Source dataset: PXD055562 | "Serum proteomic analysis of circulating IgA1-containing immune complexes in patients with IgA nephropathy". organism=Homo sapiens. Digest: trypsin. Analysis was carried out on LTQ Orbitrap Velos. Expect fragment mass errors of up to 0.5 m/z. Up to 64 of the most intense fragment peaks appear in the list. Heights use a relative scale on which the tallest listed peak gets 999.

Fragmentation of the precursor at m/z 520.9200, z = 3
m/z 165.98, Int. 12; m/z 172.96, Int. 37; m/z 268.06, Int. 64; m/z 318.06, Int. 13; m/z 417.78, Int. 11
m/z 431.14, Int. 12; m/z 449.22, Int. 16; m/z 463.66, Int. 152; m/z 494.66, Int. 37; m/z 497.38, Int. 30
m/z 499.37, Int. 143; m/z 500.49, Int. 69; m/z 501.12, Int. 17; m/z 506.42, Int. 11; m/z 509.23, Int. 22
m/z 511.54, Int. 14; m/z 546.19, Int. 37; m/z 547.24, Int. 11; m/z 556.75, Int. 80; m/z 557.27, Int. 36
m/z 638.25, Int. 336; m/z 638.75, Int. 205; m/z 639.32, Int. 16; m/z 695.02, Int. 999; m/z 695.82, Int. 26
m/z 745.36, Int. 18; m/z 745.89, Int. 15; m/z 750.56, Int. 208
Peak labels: [(557.27, "y4"), (499.37, "y7(2+) +YYN"), (556.75, "y8(2+) +D"), (638.25, "y9(2+) +Y"), (695.02, "y10(2+) +L"), (463.66, "y10(3+)"), (497.38, "y11(3+) +T"), (172.96, "b2 +AT"), (268.06, "b3-18"), (546.19, "b5-18"), (547.24, "b5-18 M+1")]
Match: ATLYDYYNPERR (confidence 99%)
Elemental formula: C70H101N19O22; Monoisotopic mass: 1559.7369 Da; Explained intensity: 73%; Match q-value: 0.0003; Residues the ladder does not order: Y6-N8, P9-R12